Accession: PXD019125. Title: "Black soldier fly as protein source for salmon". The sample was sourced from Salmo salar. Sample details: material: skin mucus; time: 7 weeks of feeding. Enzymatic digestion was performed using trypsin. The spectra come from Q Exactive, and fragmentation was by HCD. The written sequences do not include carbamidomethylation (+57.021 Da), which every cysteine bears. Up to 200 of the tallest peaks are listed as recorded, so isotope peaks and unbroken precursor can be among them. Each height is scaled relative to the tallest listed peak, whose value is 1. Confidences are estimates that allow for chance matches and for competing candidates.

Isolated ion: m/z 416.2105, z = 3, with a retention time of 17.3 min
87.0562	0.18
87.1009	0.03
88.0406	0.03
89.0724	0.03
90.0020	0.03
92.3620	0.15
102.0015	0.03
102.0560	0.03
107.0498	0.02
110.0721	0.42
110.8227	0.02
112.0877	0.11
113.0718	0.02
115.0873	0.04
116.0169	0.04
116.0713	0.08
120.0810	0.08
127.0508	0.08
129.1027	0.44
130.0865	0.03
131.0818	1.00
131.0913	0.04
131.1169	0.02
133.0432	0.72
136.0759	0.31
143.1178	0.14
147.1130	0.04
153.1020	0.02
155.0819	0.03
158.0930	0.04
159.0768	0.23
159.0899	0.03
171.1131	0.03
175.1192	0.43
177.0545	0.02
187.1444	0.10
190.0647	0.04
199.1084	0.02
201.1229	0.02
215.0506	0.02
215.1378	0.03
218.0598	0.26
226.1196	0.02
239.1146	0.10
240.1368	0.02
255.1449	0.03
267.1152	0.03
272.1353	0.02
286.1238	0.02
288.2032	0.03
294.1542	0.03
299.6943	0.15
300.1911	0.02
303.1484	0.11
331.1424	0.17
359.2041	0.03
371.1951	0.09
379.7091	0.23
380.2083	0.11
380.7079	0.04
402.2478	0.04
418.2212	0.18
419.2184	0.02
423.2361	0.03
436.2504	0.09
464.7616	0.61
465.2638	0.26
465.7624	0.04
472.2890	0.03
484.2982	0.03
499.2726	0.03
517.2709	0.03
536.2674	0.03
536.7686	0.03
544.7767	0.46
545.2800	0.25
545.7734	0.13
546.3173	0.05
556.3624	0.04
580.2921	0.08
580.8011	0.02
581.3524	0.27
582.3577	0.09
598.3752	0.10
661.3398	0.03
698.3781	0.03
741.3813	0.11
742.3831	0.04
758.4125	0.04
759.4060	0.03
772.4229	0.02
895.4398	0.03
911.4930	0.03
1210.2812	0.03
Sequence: SACGICPGRLR
Certainty: confident, 99%
Runners-up: none close
Calculated monoisotopic mass: 1245.6070 Da
Intensity explained: 64%
Cleavages seen: 8 of 10
Precursor neutral mass: 1245.610 Da
Order not shown by the fragments: P7-R9
Peak labels: {"112.09": "immonium R-17", "131.08": "a2", "133.04": "immonium C(cam)", "143.12": "int. GI-28", "155.08": "int. PG", "158.09": "y1-17", "159.08": "b2", "171.11": "int. GI", "175.12": "y1", "190.06": "int. CG-28", "218.06": "int. CG", "288.20": "y2", "299.69": "y5^2", "331.14": "int. CGI", "371.20": "y6-17^2", "379.71": "y6^2", "380.21": "y6^2 iso1", "380.71": "y6^2 iso2", "436.25": "y7^2", "464.76": "y8^2", "465.26": "y8^2 iso1", "465.76": "y8^2 iso2", "484.30": "y4-17", "536.27": "y9-17^2", "536.77": "y9-17^2 iso1", "544.78": "y9^2", "545.28": "y9^2 iso1", "580.29": "y10^2", "581.35": "y5-17", "582.36": "y5-17 iso1", "598.38": "y5", "741.38": "y6-17", "742.38": "y6-17 iso1", "758.41": "y6", "911.49": "y8-17"}